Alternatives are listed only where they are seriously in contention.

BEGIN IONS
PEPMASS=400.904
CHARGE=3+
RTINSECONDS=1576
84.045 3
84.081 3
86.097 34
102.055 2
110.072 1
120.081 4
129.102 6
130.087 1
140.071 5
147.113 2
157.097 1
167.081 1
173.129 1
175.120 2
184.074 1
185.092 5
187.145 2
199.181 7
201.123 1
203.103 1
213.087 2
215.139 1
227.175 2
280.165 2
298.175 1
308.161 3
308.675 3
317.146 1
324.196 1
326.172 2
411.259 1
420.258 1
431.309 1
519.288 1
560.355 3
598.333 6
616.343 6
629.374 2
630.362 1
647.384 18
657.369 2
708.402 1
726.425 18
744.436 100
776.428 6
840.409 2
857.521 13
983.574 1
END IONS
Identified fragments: 84.045: immonium E-H2O | 84.081: immonium K-NH3 | 86.097: immonium L/I | 102.055: a1 | 129.102: y1-H2O | 130.087: y1-NH3 | 147.113: y1 | 157.097: internal PS-CO | 167.081: internal PS-H2O | 185.092: internal PS | 187.145: internal TI-CO | 199.181: internal II-CO | 203.103: a2 | 213.087: b2-H2O | 215.139: internal TI | 227.175: internal II | 280.165: internal IPS-H2O | 298.175: internal IPS | 324.196: y5²⁺ | 326.172: b3-H2O | 411.259: internal IIPS | 420.258: y7-H2O²⁺ | 431.309: y3 | 519.288: b9-NH3²⁺ | 560.355: y4 | 598.333: internal PSERK | 629.374: y5-H2O | 630.362: y5-NH3 | 647.384: y5 | 726.425: y6-H2O | 744.436: y6 | 857.521: y7
Suggested sequence: ETIIPSERKK
P(correct): 99%
Molecular formula: C52H93N15O17 | Bonds covered: 6 of 9 | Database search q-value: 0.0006 | Source protein: Uncharacterized protein C5orf34 (C5orf34, Q96MH7) | Location: 86-95 | Organism: Homo sapiens | Neutral mass: 1199.690 Da

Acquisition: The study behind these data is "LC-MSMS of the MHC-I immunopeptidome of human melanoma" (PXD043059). The sample was sourced from Homo sapiens. Sample conditions: extract: MHC class I immunoprecipitated peptides. The experiment did not involve protease digestion of the sample. The instrument was orbitrap.